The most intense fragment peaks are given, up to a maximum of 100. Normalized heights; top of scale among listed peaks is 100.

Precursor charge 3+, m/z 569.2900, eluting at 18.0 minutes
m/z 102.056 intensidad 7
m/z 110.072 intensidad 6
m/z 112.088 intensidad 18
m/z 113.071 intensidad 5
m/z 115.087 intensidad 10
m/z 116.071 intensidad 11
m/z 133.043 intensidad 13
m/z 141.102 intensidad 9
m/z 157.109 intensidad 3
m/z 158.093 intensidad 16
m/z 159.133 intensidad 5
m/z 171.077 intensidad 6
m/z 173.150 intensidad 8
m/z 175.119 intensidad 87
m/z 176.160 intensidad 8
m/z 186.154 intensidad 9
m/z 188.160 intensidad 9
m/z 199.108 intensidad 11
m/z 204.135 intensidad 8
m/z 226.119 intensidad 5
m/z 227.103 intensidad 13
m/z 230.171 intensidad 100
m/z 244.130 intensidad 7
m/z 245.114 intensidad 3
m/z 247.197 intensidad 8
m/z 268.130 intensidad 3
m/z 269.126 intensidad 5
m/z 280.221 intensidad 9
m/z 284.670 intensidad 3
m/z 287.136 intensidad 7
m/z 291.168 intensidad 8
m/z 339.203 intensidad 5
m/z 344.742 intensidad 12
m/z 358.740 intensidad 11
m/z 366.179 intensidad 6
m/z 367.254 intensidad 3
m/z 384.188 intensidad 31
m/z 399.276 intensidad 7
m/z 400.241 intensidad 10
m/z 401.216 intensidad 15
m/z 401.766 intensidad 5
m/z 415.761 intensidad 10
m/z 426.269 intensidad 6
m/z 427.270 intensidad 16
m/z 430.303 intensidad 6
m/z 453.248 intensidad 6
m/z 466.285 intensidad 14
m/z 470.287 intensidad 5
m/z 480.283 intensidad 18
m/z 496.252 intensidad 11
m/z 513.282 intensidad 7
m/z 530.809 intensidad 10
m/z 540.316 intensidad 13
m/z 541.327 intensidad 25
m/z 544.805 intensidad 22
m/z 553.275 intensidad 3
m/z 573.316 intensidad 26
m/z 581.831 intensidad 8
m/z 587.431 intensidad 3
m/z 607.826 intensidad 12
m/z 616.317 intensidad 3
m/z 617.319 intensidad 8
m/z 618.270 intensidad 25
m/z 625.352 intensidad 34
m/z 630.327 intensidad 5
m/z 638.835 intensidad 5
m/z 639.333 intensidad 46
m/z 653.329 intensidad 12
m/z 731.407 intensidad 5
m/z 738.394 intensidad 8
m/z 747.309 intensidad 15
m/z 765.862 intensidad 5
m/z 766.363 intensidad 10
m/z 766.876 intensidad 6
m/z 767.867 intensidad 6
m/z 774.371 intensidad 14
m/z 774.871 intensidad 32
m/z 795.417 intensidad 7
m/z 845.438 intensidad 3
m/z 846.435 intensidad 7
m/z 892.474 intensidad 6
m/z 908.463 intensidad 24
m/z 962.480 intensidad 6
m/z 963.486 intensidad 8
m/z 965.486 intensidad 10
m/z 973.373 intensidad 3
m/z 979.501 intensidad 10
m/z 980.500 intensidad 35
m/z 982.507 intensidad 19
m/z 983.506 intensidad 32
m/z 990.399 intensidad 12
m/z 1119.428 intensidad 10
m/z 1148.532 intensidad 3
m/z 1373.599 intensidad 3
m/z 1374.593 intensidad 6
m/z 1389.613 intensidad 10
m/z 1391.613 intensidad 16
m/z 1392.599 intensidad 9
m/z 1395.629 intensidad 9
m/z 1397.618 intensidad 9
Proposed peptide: [TMT6plex]-K[TMT6plex]ENEEGC[Carbamidomethyl]PER (0.90)
Modified residues: a TMT 6/10/11-plex tag on the N-terminus, a TMT 6/10/11-plex tag on K1 and carbamidomethylation on C7 | Elemental formula: C64[13C]8H118N18[15N]2O25S | Theoretical neutral mass: 1704.8507 Da | Precursor error: -1.5 ppm | Cleavages seen: 8 of 9 | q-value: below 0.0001 | Protein's organism: Mus musculus | Stretches of unproven order: P8-E9
What each peak is: imm. E at 102.056, imm. R-NH3 at 112.088, imm. C(cam) at 133.043, y1-H2O at 157.109, y1-NH3 at 158.093, y1 at 175.119, whole tag at 230.171, y2-NH3 at 287.136, b2++ at 358.740, y3-NH3 at 384.188, y3 at 401.216, b3++ at 415.761, b4++ at 480.283, b5++ at 544.805, b6++ at 573.316, b1 at 587.431, y5 at 618.270, b7++ at 653.329, y6 at 747.309, y8-NH3 at 973.373, y8 at 990.399, y9 at 1119.428

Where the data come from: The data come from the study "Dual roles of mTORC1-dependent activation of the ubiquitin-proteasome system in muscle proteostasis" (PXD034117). Sampled organism(s): Mus musculus. Sample conditions: material: skeletal muscle. Protease: trypsin. The mass spectrometer used for acquisition was Q Exactive HF.